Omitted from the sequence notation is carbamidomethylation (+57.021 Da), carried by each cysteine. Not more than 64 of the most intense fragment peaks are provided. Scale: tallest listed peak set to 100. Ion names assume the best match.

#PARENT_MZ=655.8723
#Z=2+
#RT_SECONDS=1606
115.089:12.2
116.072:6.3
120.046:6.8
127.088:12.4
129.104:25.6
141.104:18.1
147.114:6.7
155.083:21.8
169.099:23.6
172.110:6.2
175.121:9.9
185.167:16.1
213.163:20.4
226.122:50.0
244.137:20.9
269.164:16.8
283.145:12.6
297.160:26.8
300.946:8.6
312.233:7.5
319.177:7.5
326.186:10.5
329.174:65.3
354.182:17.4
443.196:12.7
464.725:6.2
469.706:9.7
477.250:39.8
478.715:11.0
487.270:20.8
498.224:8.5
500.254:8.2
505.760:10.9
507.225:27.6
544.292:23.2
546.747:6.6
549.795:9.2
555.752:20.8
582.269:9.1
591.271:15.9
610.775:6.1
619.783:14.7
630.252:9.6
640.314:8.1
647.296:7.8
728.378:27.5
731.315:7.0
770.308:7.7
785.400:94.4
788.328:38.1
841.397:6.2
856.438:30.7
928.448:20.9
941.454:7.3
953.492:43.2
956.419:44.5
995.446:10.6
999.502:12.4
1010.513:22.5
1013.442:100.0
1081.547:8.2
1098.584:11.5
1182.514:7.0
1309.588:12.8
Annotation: no ion series assigned
Sequences that fit: no reliable match
Observed mass: 1309.730 Da

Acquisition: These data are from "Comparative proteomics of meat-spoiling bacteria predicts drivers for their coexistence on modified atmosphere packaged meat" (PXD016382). Sample conditions: material: bacterial cells; medium: meat simulation medium; time: exponential growth phase. The sample was digested using trypsin. These are HCD spectra acquired on Q Exactive HF-X.